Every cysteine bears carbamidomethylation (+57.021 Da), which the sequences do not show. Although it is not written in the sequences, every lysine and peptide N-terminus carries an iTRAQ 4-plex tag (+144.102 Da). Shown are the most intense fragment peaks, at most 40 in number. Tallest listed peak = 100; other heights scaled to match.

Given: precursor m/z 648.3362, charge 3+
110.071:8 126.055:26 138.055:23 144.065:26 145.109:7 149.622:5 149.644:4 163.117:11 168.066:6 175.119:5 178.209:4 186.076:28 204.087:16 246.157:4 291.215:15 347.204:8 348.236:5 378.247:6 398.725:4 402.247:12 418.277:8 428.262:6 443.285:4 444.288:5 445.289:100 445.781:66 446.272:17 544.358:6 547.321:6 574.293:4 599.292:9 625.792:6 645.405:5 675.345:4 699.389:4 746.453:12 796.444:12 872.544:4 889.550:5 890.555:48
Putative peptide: SLDNTPHHTPPSHSK (90%)
Mods: only the fixed ones
Molecular formula: C78[13C]6H131N25[15N]2O26
Error: -1.7 ppm
Intensity explained: 11%
Organism: Mus musculus
Order taken from the database: S1-N4, P6-T9, P11-H13
What each peak is:
291.215 → y1
378.247 → y2
699.389 → y5
796.444 → y6
398.725 → y6++
574.293 → b4
675.345 → b5
110.071 → H immonium
145.109 → intact tag

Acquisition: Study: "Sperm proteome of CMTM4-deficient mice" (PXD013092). The sample under study is from Mus musculus. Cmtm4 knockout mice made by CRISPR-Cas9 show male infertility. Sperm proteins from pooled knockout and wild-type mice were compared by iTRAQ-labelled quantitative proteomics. The sample: material: sperm; itraq mix: Cmtm4 knockout and wild type. Proteins were proteolysed with trypsin. Data were collected on Q Exactive.